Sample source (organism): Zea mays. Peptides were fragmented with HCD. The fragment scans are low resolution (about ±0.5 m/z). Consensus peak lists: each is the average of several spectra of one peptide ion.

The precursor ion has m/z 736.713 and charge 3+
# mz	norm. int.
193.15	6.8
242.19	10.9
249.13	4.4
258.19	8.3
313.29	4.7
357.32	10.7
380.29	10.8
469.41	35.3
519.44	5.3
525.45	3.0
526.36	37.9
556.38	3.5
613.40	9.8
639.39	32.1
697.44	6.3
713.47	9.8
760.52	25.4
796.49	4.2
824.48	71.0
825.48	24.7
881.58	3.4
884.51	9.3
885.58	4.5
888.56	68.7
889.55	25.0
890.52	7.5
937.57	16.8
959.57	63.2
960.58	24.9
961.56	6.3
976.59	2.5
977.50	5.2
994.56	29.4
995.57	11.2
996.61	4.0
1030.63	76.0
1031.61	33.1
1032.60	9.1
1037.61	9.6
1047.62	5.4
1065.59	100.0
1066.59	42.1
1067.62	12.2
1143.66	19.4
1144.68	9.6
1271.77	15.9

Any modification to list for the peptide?
No, nothing to report.

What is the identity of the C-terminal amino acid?
The residue is lysine (K).

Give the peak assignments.
mz,ion
258.19,y2-H2O
380.29,b3-H2O
469.41,b8^2+
526.36,y4
639.39,b5
760.52,y6
796.49,a7
824.48,b7
825.48,b7 13C
888.56,y8
889.55,y8 13C
937.57,b8
959.57,y9
960.58,y9 13C
976.59,b9-H2O
977.50,b9-NH3
994.56,b9
995.57,b9 13C
1030.63,y10
1037.61,a10
1047.62,b10-H2O
1065.59,b10
1066.59,b10 13C
1143.66,y11
1144.68,y11 13C
1271.77,y13

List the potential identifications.
1. HMEQLGQLGAIAAGAYALHEK | 0.99

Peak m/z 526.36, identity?
The peak at m/z 526.36 belongs to y4, i.e. the last 4 residues (LHEK), charge 1+.

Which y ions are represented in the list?
y4, y6, y8, y9, y10, y11 and y13.